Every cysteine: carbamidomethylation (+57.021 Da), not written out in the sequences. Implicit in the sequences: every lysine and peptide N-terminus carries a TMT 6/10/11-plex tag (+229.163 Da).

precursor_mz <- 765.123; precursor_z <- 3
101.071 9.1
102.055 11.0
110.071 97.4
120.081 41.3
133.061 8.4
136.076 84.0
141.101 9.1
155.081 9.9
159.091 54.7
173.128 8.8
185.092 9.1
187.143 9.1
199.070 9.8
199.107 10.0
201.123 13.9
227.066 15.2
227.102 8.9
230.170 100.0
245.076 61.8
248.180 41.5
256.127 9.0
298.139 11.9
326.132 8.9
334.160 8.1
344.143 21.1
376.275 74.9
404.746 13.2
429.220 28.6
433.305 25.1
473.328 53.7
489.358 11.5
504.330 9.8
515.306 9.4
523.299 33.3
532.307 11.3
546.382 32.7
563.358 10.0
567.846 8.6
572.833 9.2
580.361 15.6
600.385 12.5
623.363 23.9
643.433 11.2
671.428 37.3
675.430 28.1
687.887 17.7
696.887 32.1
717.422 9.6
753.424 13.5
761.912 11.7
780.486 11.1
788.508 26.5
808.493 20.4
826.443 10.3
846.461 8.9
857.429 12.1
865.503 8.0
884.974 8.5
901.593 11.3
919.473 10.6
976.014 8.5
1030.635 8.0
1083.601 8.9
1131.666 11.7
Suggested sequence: LSLGAHGPTVTEILEGLK (very strong)
PTMs: only the fixed ones
Calculated monoisotopic mass: 2292.3459 Da
Explained intensity: 48%
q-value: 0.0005
Observed mass: 2292.347 Da
Peak identities: 230.170 is tag ion | 110.071 is imm(H) | 376.275 is y1 | 671.428 is b5 | 523.299 is b9-18^2 | 546.382 is y3 | 696.887 is b12^2 | 675.430 is y4 | 788.508 is y5 | 623.363 is b11-18^2 | 808.493 is b6 | 687.887 is b12-18^2 | 753.424 is b13^2 | 404.746 is b6^2 | 600.385 is b4 | 1131.666 is y8 | 489.358 is y2 | 901.593 is y6 | 532.307 is b9^2 | 643.433 is a5 | 102.055 is imm(E) | 572.833 is b10-18^2 | 256.127 is internal GPT | 1030.635 is y7 | 865.503 is b7

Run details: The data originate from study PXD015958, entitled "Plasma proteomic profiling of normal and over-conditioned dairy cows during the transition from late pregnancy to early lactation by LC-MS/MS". The sample was prepared from Bos taurus. Sample conditions: strain: Holstein; material: blood plasma. For digestion, trypsin was used. Measurements were performed with Q Exactive Plus as the instrument.